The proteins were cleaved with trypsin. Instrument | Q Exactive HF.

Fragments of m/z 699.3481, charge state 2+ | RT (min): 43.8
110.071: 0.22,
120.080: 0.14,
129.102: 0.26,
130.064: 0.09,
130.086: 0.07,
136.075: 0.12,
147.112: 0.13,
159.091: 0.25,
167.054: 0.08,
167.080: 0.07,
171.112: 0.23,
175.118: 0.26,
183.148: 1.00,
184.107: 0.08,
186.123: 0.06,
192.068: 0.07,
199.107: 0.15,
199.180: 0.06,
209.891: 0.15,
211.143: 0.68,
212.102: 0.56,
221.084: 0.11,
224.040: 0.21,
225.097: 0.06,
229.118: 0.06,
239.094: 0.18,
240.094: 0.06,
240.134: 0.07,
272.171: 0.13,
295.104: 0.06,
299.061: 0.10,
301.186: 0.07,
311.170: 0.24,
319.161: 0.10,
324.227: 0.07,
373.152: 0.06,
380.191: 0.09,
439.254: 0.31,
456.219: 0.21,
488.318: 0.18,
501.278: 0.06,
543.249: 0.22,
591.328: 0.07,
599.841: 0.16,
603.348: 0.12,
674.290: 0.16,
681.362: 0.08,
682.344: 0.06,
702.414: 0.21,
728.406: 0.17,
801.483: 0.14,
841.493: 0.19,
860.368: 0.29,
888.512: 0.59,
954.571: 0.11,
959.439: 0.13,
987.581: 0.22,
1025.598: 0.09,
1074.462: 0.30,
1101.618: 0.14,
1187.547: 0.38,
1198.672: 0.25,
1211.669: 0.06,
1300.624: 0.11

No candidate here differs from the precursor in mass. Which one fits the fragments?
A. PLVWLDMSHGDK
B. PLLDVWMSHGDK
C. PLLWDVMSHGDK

Select B (PLLDVWMSHGDK). How many b and y ions does each candidate match? 8 for A, 13 for B and 10 for C.

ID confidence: high, 99%
Assigned peaks:
| m/z | ion |
|---|---|
| 110.071 | immonium H |
| 129.102 | y1-H2O |
| 130.086 | y1-NH3 |
| 147.112 | y1 |
| 159.091 | immonium W |
| 183.148 | a2 |
| 211.143 | b2 |
| 225.097 | SH internal |
| 229.118 | LD internal |
| 319.161 | y3 |
| 324.227 | b3 |
| 439.254 | b4 |
| 456.219 | y4 |
| 543.249 | y5 |
| 674.290 | y6 |
| 860.368 | y7 |
| 959.439 | y8 |
| 1074.462 | y9 |
| 1187.547 | y10 |
| 1300.624 | y11 |